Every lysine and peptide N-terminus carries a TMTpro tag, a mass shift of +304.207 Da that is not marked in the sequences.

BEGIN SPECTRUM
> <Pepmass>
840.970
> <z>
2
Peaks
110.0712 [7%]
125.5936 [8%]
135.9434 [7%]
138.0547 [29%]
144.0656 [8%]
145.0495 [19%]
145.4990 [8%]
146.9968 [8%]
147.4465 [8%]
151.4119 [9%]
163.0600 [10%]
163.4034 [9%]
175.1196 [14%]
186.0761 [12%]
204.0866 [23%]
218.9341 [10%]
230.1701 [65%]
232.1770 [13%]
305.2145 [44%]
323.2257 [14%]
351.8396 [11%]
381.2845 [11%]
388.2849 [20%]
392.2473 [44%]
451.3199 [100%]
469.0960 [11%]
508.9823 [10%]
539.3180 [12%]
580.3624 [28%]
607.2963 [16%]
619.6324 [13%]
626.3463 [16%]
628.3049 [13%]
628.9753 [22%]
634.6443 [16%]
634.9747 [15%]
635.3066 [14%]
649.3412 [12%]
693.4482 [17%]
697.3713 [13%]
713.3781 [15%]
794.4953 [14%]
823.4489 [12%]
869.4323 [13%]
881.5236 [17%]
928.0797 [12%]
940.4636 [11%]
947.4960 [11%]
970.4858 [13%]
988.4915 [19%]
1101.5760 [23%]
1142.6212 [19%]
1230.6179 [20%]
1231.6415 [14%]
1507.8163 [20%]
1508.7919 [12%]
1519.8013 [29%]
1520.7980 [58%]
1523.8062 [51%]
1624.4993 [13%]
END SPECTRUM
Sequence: SFSSSSTLEK [near certain]
Modifications: only the fixed ones; Formula: C61[13C]14H123N13[15N]4O25; Share of listed intensity explained: 37%; Protein's organism: Mus musculus; Precursor neutral mass: 1679.925 Da
Fragment matches: y1 451.32; b1 392.25; cleaved tag 305.21; y2 580.36; b8 1101.58; b9 1230.62; b7 988.49; y8 1142.62; y3 693.45; y5 881.52; b3 626.35; b4 713.38; y4 794.50; b7-H2O 970.49; b6-H2O 869.43; b2 539.32

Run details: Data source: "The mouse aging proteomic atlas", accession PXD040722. Source organism: Mus musculus. Recorded for this sample: strain: C57BL/6J; genotype: wild type; mixed in run: ages 6, 15, 24 and 30 months. Enzymatic digestion was performed using trypsin. Instrument: Orbitrap Fusion Lumos.